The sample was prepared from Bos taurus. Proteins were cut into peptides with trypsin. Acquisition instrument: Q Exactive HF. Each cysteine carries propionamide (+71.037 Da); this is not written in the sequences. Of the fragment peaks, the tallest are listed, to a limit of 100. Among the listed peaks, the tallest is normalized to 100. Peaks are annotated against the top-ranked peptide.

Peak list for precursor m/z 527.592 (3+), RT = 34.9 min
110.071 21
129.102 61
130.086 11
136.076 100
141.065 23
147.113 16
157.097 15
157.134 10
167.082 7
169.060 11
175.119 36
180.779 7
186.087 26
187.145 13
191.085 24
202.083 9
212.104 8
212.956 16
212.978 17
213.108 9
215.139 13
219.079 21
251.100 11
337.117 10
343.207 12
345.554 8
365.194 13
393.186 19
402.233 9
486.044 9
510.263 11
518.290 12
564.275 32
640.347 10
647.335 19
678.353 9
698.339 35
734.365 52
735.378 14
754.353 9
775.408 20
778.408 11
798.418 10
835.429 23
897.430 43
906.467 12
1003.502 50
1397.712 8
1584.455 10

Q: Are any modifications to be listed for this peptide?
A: Nope.

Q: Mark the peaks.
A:
| m/z | ion |
|---|---|
| 175.119 | y1 +R |
| 343.207 | y3 +PA |
| 678.353 | y6 +TYA |
| 775.408 | y7 +P |
| 1003.502 | y9 +PM |
| 698.339 | y13^2+ |
| 186.087 | b2 +AN |
| 169.060 | b2-NH3 |
| 393.186 | internal PSAH |
| 110.071 | Imm-H |
| 136.076 | Imm-Y |

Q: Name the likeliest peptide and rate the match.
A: ANPSAHPMPTYAPAR, confident
Further peaks fit a co-eluting peptide: M(+15.99)AGTLPEYR/2 at m/z 527.26, with b2 219.079, y4 564.275, y6 778.408, y7 835.429, y8 906.467